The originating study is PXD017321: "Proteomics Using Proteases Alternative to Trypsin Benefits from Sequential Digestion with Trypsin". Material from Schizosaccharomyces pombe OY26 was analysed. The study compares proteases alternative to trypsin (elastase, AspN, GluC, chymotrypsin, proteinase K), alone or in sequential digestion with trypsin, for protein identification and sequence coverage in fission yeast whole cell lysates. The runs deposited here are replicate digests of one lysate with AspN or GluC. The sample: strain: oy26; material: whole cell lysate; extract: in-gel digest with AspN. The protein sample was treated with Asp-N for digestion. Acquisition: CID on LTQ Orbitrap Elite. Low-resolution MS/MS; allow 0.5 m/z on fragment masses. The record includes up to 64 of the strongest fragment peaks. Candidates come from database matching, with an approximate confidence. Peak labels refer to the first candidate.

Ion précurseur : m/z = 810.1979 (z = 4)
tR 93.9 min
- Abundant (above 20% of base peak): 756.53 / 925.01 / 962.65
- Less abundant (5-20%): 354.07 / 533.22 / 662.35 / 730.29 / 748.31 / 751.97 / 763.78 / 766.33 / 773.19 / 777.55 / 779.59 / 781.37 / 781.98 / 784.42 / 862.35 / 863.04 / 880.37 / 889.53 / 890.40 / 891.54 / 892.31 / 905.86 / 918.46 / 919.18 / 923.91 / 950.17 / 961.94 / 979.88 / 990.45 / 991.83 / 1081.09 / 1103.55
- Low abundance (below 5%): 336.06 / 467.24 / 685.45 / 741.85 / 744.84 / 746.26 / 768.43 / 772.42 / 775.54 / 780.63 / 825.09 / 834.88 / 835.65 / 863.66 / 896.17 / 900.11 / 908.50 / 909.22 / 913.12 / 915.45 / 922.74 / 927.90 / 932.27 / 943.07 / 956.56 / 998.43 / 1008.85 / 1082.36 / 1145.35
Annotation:
- 336.06: b3-18
- 354.07: b3
- 467.24: b4
- 533.22: y5
- 662.35: y6
- 748.31: b7-18
- 766.33: b7
- 772.42: y7-18
- 889.53: y8
- 905.86: y25^3 or y17-18^2
- 925.01: y26^3 or b17^2
- 962.65: y27^3
- 990.45: y9 or b18^2
- 1081.09: y20^2
- 1103.55: y10
Peptide call: DTHIGELLAKAMERVGKEGVITVKEGRTIS - almost certain
Chemical formula: C139H241N41O45S; Precursor mass error: +2.3 ppm; Share of listed intensity explained: 45%; Precursor neutral mass: 3236.762 Da